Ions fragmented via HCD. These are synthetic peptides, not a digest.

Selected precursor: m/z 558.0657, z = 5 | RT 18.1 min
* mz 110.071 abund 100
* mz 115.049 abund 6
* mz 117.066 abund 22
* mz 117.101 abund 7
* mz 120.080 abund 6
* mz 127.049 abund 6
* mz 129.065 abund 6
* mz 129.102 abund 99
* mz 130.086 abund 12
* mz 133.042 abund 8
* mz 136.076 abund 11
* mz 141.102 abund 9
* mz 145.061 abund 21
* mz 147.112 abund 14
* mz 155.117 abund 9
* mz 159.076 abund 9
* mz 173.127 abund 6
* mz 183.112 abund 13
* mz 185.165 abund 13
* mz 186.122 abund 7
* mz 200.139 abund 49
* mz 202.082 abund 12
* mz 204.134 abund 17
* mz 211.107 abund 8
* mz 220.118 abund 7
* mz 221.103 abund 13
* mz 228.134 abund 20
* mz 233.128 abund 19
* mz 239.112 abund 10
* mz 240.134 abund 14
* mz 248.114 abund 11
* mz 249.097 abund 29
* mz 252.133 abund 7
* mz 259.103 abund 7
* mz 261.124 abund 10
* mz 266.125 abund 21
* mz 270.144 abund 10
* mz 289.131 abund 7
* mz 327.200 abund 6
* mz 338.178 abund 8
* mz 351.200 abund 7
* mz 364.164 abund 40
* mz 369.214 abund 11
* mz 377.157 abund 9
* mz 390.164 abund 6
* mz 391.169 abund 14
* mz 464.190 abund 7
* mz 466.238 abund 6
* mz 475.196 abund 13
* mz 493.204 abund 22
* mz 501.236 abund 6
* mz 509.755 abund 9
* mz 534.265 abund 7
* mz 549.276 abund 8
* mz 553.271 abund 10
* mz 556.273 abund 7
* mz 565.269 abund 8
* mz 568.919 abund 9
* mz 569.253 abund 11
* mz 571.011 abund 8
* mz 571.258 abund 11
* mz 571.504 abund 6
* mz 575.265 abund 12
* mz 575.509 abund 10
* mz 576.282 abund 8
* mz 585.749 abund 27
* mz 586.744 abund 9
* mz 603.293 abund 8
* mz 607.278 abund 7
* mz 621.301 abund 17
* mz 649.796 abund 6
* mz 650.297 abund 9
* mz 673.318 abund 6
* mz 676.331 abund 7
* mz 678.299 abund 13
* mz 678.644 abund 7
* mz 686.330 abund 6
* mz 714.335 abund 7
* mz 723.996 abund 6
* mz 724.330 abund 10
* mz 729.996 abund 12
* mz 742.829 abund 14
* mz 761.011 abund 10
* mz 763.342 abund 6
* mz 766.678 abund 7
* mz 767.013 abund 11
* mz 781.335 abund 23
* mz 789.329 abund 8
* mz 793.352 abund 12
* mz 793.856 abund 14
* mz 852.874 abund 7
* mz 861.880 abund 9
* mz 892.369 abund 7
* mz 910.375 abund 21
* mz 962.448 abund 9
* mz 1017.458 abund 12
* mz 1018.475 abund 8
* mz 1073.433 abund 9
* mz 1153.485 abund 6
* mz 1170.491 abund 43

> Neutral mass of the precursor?
2785.292 Da = 5 × (m/z − 1.00728).

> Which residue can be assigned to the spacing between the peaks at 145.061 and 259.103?
Peak-to-peak difference 114.042; matches asparagine (N), residue mass 114.043.

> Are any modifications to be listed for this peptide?
Yes, this peptide carries carbamidomethylation on C19 and carbamidomethylation on C22.

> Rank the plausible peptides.
GSNLVQHQSIHTGEKPYEC[Carbamidomethyl]KEC[Carbamidomethyl]GK, 99%

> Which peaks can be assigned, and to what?
y1 147.112, y2 204.134, y3 364.164, y4 493.204, y5 621.301, y6 781.335, y6²⁺ 391.169, y7 910.375, y8 1073.433, y9 1170.491, y9²⁺ 585.749, y10²⁺ 649.796, y12²⁺ 742.829, y13²⁺ 793.352, y14²⁺ 861.880, y18³⁺ 729.996, b2 145.061, b3 259.103, y1-H2O 129.102, y1-NH3 130.086, y2-H2O 186.122, y4-H2O 475.196, y5-H2O 603.293, y7-H2O 892.369, y14-H2O²⁺ 852.874, y17-NH3²⁺ 1017.458, b2-H2O 127.049, a2 117.066, int TG 159.076, int NL-CO 200.139, int SN 202.082, int HT-H2O 221.103, int NL 228.134, int PY-CO 233.128, int HT 239.112, int PY 261.124, int QH 266.125, int C[Carbamidomethyl]K 289.131, int NLV 327.200, int PYE 390.164, int HQSI 466.238, immonium H 110.071, immonium C(cam) 133.042, immonium Y 136.076, y10²⁺ isotope 650.297, y13²⁺ isotope 793.856

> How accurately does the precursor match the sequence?
With a calculated m/z of 558.0655, the error comes to +0.3 ppm.

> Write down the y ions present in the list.
y1, y2, y3, y4, y5, y6, y7, y8, y9, y10, y12, y13, y14 and y18.

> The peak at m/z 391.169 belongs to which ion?
At m/z 391.169 the ion is y6²⁺, which denotes the last 6 residues (CKECGK), charge 2+.